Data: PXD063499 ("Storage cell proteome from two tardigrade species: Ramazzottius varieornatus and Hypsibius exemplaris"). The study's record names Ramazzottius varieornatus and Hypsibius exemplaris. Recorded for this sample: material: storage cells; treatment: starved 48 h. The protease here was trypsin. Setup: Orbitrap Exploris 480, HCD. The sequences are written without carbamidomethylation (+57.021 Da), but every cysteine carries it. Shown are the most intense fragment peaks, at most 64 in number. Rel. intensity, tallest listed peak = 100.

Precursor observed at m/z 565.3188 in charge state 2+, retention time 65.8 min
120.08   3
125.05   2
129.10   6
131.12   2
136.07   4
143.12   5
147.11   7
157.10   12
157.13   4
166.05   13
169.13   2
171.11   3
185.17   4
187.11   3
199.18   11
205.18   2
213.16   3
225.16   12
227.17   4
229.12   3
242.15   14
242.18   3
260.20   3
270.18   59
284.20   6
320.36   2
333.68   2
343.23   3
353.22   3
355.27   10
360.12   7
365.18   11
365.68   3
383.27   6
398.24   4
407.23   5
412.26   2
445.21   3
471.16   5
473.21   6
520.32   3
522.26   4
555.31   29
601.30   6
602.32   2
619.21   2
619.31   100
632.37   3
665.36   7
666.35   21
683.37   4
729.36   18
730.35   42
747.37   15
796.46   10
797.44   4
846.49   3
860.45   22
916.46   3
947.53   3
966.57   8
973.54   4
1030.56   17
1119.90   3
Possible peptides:
1) VGLIQPDM[+15.9949]LK [high]
Mods: oxidation on M8 | Formula: C50H88N12O15S | Matched intensity: 74% | Bonds covered: 9 of 9 | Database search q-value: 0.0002 | Protein: WAP domain-containing protein (RvY_12668-1, A0A1D1VKA0) | Location: 322-331 | Organism: Ramazzottius varieornatus | Neutral mass: 1128.623 Da | Order taken from the database: none
Peak annotations: 129.10 is a2 | 143.12 is GL-CO internal | 147.11 is y1 | 157.10 is b2 | 171.11 is GL internal | 199.18 is LI-CO internal | 227.17 is LI internal | 242.15 is IQ internal | 260.20 is y2 | 270.18 is b3 | 284.20 is GLI internal | 343.23 is y3-CH4SO | 360.12 is PDM[+15.9949] internal | 365.18 is y6-H2O²⁺ | 365.68 is y6-NH3²⁺ | 383.27 is b4 | 407.23 is y3 | 473.21 is PDM[+15.9949]L internal | 522.26 is y4 | 555.31 is y5-CH4SO | 601.30 is y5-H2O | 619.31 is y5 | 683.37 is y6-CH4SO | 729.36 is y6-H2O | 730.35 is y6-NH3 | 747.37 is y6 | 796.46 is y7-CH4SO | 860.45 is y7 | 973.54 is y8 | 1030.56 is y9